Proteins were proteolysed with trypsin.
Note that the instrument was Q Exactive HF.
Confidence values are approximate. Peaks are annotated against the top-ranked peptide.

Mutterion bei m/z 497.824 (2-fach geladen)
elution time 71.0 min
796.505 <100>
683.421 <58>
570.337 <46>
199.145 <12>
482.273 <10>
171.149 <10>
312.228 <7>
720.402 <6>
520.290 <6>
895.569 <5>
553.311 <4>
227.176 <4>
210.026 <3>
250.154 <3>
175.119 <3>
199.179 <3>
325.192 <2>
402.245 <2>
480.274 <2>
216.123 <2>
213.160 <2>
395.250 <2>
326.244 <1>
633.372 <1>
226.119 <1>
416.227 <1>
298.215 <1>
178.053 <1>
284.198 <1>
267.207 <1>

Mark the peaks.
175.119 -> y1+, 402.245 -> y4+, 250.154 -> y5++, 570.337 -> y6+, 683.421 -> y7+, 796.505 -> y8+, 895.569 -> y9+, 199.145 -> b2+, 312.228 -> b3+, 482.273 -> y5-NH3+, 553.311 -> y6-NH3+, 171.149 -> a2+, 199.179 -> LL-CO internal, 213.160 -> VL internal, 226.119 -> APG internal, 227.176 -> LL internal, 298.215 -> LLA internal, 326.244 -> VLL internal

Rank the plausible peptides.
#1 VVLLAPGAVR [confident, 99%]

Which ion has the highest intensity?
Ion: y8+. m/z: 796.505. Corresponds to the last 8 residues (LLAPGAVR), charge 1+.

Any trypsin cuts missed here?
No missed cleavages.

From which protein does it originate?
Oxidoreductase (CHLRE_12g559350v5, A0A2K3D5K8), residues 179 to 188.